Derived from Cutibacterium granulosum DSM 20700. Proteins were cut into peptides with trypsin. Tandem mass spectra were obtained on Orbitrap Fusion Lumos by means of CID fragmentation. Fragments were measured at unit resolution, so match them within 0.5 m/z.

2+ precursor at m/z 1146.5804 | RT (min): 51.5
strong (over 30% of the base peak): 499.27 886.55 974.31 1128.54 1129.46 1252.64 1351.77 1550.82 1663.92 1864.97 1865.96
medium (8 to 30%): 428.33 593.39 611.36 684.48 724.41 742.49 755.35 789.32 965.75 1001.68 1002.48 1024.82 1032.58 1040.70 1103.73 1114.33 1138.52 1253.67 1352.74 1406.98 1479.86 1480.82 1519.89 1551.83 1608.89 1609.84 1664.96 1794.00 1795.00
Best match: MLTPSVIAQVNHDMAGQAPSPK
Posterior probability: 99%
Theoretical neutral mass: 2291.1402 Da
Precursor mass error: +2.6 ppm
Protein: Transcription termination/antitermination protein NusG (nusG, U1EU03)
Position in protein: 226-247
Neutral mass: 2291.146 Da
Residues the ladder does not order: M1-L2, P4-V6, N11-H12, G16-Q17, P19-K22
Assignments: y4 = 428.33; y5 = 499.27; b6-H2O = 611.36; y7 = 684.48; b7-H2O = 724.41; b7 = 742.49; y8 = 755.35; y9 = 886.55; y19^2 = 974.31; y10 = 1001.68; y20^2 = 1024.82; b10 = 1040.70; y12 = 1252.64; y12 iso1 = 1253.67; y13 = 1351.77; y13 iso1 = 1352.74; y14 = 1479.86; y14 iso1 = 1480.82; b14-H2O = 1519.89; y15 = 1550.82; y15 iso1 = 1551.83; b15 = 1608.89; b15 iso1 = 1609.84; y16 = 1663.92; y16 iso1 = 1664.96; b17 = 1794.00; b17 iso1 = 1795.00; b18 = 1864.97; b18 iso1 = 1865.96